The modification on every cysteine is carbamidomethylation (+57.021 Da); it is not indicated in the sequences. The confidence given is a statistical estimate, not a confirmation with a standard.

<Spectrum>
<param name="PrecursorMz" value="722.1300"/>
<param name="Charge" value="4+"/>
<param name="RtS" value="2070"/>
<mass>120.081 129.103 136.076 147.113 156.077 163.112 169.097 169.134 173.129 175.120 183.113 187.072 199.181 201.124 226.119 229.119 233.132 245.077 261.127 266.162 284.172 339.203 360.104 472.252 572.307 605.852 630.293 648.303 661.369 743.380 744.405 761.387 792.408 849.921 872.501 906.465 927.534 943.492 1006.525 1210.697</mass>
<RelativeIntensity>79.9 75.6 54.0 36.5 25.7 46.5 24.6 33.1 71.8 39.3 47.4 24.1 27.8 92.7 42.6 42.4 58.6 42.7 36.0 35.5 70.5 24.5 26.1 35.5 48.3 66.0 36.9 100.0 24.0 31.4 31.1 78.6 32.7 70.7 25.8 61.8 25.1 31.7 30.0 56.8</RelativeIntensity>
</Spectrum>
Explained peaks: y1 (147.113), y2 (284.172), y6 (744.405), y7 (872.501), y10 (1210.697), y10 2+ (605.852), y13 2+ (792.408), y14 2+ (849.921), y15 2+ (906.465), y17 2+ (1006.525), b2 (261.127), b7 (648.303), b8 (761.387), y1-H2O (129.103), y2-H2O (266.162), y11-H2O 2+ (661.369), b7-H2O (630.293), b8-H2O (743.380), b10-H2O (943.492), a2 (233.132), internal-IS-CO (173.129), internal-IS-H2O (183.113), internal-IS (201.124), internal-PQ (226.119), internal-LD (229.119), internal-DE (245.077), internal-PQL (339.203), internal-DED (360.104), imm(F) (120.081)
ID: M(+15.99)ITSAAGIISLLDEDEPQLKEFALHK [fairly confident, 90%]
PTMs: oxidation on M1; Formula: C128H209N31O42S; Precursor error: +0.6 ppm; Cleavages seen: 12 of 25; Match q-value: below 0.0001; Protein: 26S proteasome non-ATPase regulatory subunit 1 (PSMD1, Q99460); Organism: Homo sapiens; Residues whose order the peaks leave open: M1-I2, T3-G7, S10-L11, E14-E16, P17-L19, E21-L24

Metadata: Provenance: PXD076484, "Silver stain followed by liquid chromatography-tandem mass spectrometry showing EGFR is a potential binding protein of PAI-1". Taxon: Homo sapiens. Sample details: strain: Panc-1; material: pancreatic ductal adenocarcinoma cells; treatment: pull-down with bait Flag-PAI-1; extract: anti-Flag immunoprecipitate. The proteins were cleaved with trypsin. The spectra come from Q Exactive Plus, and fragmentation was by HCD.